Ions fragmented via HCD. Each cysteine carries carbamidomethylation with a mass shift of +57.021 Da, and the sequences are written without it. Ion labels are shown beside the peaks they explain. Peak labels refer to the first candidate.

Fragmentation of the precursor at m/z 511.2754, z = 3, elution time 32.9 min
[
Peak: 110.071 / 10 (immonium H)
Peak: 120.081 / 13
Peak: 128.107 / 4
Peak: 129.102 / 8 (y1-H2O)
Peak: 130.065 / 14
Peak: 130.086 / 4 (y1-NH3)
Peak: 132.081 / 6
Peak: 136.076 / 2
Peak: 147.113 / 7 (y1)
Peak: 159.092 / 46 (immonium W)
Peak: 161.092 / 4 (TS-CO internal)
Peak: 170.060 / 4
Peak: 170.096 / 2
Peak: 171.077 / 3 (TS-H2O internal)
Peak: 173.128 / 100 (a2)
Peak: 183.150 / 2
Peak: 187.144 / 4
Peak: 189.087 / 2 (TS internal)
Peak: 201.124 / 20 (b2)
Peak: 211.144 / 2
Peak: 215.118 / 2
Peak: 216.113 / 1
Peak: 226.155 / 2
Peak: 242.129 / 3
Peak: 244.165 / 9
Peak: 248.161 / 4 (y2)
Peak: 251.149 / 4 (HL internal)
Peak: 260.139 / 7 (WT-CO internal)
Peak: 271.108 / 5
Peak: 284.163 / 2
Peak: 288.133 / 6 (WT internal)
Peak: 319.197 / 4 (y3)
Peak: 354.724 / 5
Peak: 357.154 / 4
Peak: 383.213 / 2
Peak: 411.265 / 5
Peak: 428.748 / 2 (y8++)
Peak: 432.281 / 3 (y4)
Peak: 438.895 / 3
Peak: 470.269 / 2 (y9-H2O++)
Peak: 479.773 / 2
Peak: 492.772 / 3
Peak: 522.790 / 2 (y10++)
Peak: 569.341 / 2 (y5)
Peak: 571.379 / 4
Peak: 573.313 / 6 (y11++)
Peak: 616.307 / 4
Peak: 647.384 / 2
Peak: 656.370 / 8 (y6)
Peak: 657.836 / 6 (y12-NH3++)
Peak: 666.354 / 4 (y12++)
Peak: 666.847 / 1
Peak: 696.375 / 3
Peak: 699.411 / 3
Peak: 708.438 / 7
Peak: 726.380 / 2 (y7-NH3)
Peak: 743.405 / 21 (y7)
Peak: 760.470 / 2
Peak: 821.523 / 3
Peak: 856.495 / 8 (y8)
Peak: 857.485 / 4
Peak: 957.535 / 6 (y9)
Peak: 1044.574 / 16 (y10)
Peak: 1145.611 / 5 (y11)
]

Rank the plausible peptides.
SIWTSTISSHLATK - almost certain, 99%

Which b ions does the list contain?
b2.